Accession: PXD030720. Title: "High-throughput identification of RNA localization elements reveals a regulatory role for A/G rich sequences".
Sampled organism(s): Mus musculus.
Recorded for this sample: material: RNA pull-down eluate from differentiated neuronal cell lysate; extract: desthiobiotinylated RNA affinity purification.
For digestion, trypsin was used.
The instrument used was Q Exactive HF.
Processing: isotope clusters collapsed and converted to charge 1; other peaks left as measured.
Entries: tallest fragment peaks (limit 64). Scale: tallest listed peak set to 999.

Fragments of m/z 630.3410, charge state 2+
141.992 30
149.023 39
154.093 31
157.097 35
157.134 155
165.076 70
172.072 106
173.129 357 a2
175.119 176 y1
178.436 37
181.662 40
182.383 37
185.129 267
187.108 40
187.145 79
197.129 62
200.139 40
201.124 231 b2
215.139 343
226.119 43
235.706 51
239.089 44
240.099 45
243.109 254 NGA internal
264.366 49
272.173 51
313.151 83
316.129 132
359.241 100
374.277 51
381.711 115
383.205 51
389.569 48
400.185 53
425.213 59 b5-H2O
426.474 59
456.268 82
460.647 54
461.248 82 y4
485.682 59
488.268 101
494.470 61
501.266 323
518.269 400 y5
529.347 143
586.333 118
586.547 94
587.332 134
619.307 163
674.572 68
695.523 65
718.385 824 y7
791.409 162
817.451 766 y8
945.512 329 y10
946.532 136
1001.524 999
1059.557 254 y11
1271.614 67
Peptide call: SLNGAVSLGTNAR
Est. probability: 99%
Mods: none; Share of listed intensity explained: 42%; Bonds covered: 7 of 12; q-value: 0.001; Source protein: Activity-dependent neuroprotector homeobox protein (Adnp, Q9Z103); Protein positions: 204-216; Organism: Mus musculus; Measured neutral mass: 1258.667 Da; Residues the ladder does not order: S1-L2, G4-A5, S7-L8, T10-A12